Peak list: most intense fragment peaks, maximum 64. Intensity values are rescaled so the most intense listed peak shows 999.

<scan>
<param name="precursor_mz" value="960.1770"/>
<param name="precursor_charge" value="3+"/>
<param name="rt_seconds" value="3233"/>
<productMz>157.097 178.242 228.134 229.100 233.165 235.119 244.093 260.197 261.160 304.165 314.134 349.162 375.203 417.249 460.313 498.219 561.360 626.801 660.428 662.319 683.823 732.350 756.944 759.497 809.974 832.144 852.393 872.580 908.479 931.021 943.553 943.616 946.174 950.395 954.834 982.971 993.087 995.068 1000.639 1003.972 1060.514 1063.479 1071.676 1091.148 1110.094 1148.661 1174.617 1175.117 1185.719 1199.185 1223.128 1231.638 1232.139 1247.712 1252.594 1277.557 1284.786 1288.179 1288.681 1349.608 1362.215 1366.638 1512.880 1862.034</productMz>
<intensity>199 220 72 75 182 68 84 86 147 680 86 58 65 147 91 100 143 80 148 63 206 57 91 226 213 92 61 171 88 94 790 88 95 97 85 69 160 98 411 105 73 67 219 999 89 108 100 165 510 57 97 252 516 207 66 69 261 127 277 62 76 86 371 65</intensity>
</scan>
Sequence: (carb)-LFLNEDDKPHNPMVNAGAIVVTSLIK - 80%; else none of these - 20%
Observed mass: 2877.509 Da
Annotation:
  157.097 b1
  228.134 int. LN
  229.100 int. PM
  233.165 int. FL-CO
  235.119 int. PH
  244.093 int. NE
  260.197 y2
  261.160 int. FL
  304.165 b2
  349.162 int. PHN
  375.203 int. FLN
  417.249 b3
  460.313 y4
  561.360 y5
  626.801 b10++
  660.428 y6
  683.823 b11++
  732.350 b12++
  756.944 y15++
  759.497 y7
  872.580 y8
  931.021 y18++
  943.616 y9
  995.068 y19++
  1000.639 y10
  1003.972 b18++
  1060.514 b19++
  1071.676 y11
  1110.094 y21++
  1174.617 y22++
  1175.117 y22++ isotope
  1185.719 y12
  1223.128 y23-NH3++
  1231.638 y23++
  1232.139 y23++ isotope
  1252.594 b10
  1284.786 y13
  1288.179 y24++
  1288.681 y24++ isotope
  1349.608 b11-NH3
  1366.638 b11
  1512.880 y15

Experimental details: Source organism: Homo sapiens. Sample details: material: post mortem brain cortex. Digestion enzyme: trypsin. Instrument: Orbitrap Fusion Lumos; fragmentation: HCD.